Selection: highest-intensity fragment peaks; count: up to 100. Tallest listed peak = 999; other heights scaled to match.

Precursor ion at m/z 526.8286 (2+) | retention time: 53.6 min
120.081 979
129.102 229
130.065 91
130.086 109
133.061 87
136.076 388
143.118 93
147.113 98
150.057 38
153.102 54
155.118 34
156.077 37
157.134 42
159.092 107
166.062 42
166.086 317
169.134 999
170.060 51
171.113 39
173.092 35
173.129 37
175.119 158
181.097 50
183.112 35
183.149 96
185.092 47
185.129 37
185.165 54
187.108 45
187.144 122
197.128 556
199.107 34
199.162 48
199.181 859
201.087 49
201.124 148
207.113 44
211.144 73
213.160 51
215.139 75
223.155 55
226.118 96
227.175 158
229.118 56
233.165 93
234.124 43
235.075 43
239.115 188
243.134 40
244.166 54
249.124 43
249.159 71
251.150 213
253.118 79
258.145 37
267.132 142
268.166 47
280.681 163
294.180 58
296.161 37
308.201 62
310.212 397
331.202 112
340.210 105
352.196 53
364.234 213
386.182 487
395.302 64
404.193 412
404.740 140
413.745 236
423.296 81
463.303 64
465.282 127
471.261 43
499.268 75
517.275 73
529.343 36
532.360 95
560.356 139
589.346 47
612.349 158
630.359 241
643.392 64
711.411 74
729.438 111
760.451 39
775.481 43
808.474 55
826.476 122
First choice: LLPVLIHTF
Confidence: 99%
Modifications: none
Chemical formula: C53H85N11O11
Mass error: -0.3 ppm
Matched intensity: 48%
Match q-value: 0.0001
Protein match: Metaxin-1 (Mtx1, P47802)
Position in protein: 104-112
Organism: Mus musculus
Order not shown by the fragments: none
Assigned peaks:
ion	m/z
Imm-F	120.08
y1	166.09
a2	199.18
b2	227.18
y2-H2O	249.12
y2	267.13
int. LPV	310.21
int. IHT	352.20
int. LIH	364.23
y3-H2O	386.18
a4	395.30
y3	404.19
y7-H2O^2	404.74
y7^2	413.75
b4	423.30
int. VLIH	463.30
int. LIHT	465.28
y4-H2O	499.27
y4	517.28
int. PVLIH	560.36
y5-H2O	612.35
y5	630.36
y6-H2O	711.41
y6	729.44
y7-H2O	808.47
y7	826.48

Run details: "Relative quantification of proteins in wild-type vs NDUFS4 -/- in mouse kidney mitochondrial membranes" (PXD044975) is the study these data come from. In terms of species, the sample is from Mus musculus. Sample conditions: material: kidney mitochondrial membranes; genotype: wild type; health: healthy; time: age 4-5 weeks. Protein digestion was performed with trypsin. Instrument: Q Exactive HF; fragmentation: HCD.